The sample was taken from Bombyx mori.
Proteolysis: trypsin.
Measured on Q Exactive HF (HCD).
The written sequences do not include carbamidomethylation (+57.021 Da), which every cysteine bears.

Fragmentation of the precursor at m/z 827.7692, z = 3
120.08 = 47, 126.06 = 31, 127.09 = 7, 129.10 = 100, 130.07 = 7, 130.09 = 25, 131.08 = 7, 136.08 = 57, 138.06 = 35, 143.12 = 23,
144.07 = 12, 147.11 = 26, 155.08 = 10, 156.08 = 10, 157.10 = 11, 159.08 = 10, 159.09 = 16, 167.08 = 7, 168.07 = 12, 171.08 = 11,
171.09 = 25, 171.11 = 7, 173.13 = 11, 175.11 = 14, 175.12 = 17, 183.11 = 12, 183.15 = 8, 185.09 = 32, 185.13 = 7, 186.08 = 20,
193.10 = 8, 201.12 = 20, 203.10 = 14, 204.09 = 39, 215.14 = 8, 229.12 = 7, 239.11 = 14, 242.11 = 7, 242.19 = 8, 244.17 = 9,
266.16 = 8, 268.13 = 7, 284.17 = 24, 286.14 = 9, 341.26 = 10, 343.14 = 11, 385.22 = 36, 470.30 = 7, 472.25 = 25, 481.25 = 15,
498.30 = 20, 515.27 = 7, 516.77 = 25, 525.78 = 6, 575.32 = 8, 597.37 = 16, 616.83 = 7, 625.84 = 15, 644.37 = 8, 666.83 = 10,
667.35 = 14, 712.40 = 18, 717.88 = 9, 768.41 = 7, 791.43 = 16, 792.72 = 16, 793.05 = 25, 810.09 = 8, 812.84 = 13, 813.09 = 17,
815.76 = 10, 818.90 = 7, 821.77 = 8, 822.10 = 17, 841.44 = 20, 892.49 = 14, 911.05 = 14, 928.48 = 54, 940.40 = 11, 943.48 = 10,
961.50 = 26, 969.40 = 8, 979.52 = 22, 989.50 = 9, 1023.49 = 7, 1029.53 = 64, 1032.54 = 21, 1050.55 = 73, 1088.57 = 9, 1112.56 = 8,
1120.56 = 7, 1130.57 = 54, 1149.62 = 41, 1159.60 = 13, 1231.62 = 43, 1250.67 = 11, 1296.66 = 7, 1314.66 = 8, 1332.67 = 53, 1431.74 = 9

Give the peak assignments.
- 147.11: y1+
- 284.17: y2+
- 385.22: y3+
- 498.30: y4+
- 597.37: y5+
- 712.40: y6+
- 841.44: y7+
- 928.48: y8+
- 1029.53: y9+
- 515.27: y9++
- 1130.57: y10+
- 1231.62: y11+
- 1332.67: y12+
- 666.83: y12++
- 1431.74: y13+
- 1120.56: y21++
- 242.19: b2+
- 341.26: b3+
- 470.30: b4+
- 644.37: b6+
- 791.43: b7+
- 892.49: b8+
- 979.52: b9+
- 1050.55: b10+
- 525.78: b10++
- 1149.62: b11+
- 575.32: b11++
- 1250.67: b12+
- 625.84: b12++
- 129.10: y1-H2O+
- 130.09: y1-NH3+
- 266.16: y2-H2O+
- 1112.56: y10-H2O+
- 1314.66: y12-H2O+
- 961.50: b9-H2O+
- 481.25: b9-H2O++
- 1032.54: b10-H2O+
- 516.77: b10-H2O++
- 616.83: b12-H2O++
- 667.35: b13-H2O++
- 717.88: b14-H2O++
- 768.41: b15-H2O++
- 821.77: prec-H2O+++
- 131.08: int. SA-CO
- 143.12: int. AV-CO
- 159.08: int. SA
- 171.11: int. AV
- 173.13: int. VT-CO
- 175.11: int. TT-CO
- 183.11: int. VT-H2O
- 185.09: int. TT-H2O
- 201.12: int. VT
- 203.10: int. TT
- 215.14: int. IT
- 229.12: int. VE
- 239.11: int. TH
- 120.08: imm. F
- 822.10: prec-H2O+++ isotope

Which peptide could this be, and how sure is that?
  KLVESSFTSAVTTTTSEDVITHK (confident)

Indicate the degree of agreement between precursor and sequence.
The m/z calculates to 827.7621, so the error is +8.5 ppm.